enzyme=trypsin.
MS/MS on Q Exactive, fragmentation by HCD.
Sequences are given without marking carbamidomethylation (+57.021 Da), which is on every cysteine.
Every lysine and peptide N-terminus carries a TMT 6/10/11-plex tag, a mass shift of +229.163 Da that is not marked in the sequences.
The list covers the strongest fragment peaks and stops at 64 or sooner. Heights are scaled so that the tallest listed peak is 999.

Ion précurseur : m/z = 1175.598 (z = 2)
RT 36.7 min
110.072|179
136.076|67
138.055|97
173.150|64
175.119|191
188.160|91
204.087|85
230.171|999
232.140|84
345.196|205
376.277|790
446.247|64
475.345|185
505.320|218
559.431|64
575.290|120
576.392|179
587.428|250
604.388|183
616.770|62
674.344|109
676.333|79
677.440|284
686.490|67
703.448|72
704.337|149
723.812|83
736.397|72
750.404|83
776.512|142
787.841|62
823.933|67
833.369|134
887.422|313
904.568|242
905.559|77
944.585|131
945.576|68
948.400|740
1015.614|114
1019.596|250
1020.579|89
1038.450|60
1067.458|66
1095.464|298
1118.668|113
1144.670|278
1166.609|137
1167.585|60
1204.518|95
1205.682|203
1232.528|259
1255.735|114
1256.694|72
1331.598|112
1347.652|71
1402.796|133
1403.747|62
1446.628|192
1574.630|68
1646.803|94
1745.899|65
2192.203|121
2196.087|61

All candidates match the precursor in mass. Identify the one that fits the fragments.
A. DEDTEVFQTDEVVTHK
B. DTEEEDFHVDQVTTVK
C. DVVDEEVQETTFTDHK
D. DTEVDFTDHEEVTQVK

B, sequence DTEEEDFHVDQVTTVK. Compare the matched b and y ions: 2 for A, 24 for B, 2 for C and 6 for D.

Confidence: firm
Ions assigned: 110.072 is imm. H, 230.171 is intact tag, 345.196 is b1, 376.277 is y1, 446.247 is b2, 475.345 is y2, 575.290 is b3, 576.392 is y3, 616.770 is b8^2+, 676.333 is a4, 677.440 is y4, 704.337 is b4, 723.812 is b10^2+, 750.404 is y11-18^2+, 776.512 is y5, 787.841 is b11^2+, 823.933 is y12^2+, 833.369 is b5, 904.568 is y6, 948.400 is b6, 1019.596 is y7, 1095.464 is b7, 1118.668 is y8, 1166.609 is prec-18^2+, 1232.528 is b8, 1255.735 is y9, 1331.598 is b9, 1402.796 is y10, 1446.628 is b10
Likely also present: KVEEAEPEEFVVEK (2+), giving 505.320 is y2, 604.388 is y3, 944.585 is b4, 1015.614 is b5, 1144.670 is b6